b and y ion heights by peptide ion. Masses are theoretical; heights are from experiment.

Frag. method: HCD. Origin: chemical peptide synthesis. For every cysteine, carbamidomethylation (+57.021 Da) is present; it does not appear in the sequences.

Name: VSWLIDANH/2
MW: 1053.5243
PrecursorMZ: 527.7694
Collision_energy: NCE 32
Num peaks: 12
156.077 38 y1
187.108 16 b2
270.120 23 y2
341.157 24 y3
373.187 12 b3
434.719 4 y7++
456.184 60 y4
486.271 2 b4
569.268 100 y5
682.352 68 y6
868.431 28 y7
955.463 18 y8

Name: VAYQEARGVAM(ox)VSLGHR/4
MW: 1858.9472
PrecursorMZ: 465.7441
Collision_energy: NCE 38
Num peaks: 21
171.113 34 b2
175.119 60 y1
241.645 3 y4++
285.161 7 y5++
312.178 9 y2
369.199 66 y3
408.213 2 y7++
438.222 15 b8++
482.283 64 y4
487.756 2 b9++
523.275 3 b10++
569.315 100 y5
635.346 15 y12++
668.384 85 y6
699.867 24 y13++
763.896 15 y14++
815.419 4 y7
875.437 25 b8
886.456 3 y8
974.505 3 b9
1045.542 3 b10

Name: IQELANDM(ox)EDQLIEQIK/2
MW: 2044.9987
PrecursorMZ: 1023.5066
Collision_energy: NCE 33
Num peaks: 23
147.113 18 y1
242.150 67 b2
260.197 18 y2
371.193 100 b3
388.255 14 y3
484.277 17 b4
517.298 59 y4
555.314 4 b5
630.382 38 y5
743.466 18 y6
746.353 3 y12++
871.525 16 y7
986.552 18 y8
1115.594 17 y9
1175.489 7 b10
1262.630 10 y10
1303.547 6 b11
1377.657 12 y11
1491.700 22 y12
1562.737 19 y13
1675.821 5 y14
1786.816 3 b15
1804.863 4 y15

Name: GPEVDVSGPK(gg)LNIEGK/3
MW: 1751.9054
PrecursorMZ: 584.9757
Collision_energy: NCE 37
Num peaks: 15
147.113 47 y1
155.081 93 b2
204.134 100 y2
284.124 71 b3
333.177 33 y3
446.261 25 y4
506.793 79 y8++
535.304 26 y9++
560.304 56 y5
578.820 19 y10++
673.388 68 y6
915.526 26 y7
1012.579 33 y8
1069.600 22 y9
1156.632 28 y10

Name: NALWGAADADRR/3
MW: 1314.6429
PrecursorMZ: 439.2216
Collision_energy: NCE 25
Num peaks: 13
166.114 3 y2++
175.119 3 y1
186.087 17 b2
259.146 5 y4++
299.171 14 b3
331.220 10 y2
352.178 1 y6++
387.696 3 y7++
416.207 43 y8++
509.247 100 y9++
517.284 3 y4
565.789 66 y10++
601.307 10 y11++

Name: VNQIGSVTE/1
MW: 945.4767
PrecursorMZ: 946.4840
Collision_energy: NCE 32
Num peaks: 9
148.060 2 y1
214.119 18 b2
249.108 15 y2
342.177 100 b3
455.261 12 b4
512.283 4 b5
599.315 6 b6
605.314 6 y6
698.383 5 b7

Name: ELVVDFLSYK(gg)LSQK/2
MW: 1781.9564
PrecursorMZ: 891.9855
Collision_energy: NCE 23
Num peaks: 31
147.113 13 y1
243.134 29 b2
275.171 10 y2
342.202 50 b3
362.203 50 y3
441.271 21 b4
475.287 26 y4
556.298 17 b5
614.340 2 y9++
671.854 7 y10++
703.366 26 b6
711.387 2 b11++
717.425 34 y5
721.388 42 y11++
770.922 41 y12++
816.450 36 b7
818.933 2 b13++
827.464 5 y13++
880.489 38 y6
903.482 15 b8
967.521 100 y7
1066.546 7 b9
1080.605 42 y8
1227.673 32 y9
1308.683 11 b10
1342.700 58 y10
1421.767 17 b11
1441.769 31 y11
1508.800 4 b12
1540.837 4 y12
1636.858 6 b13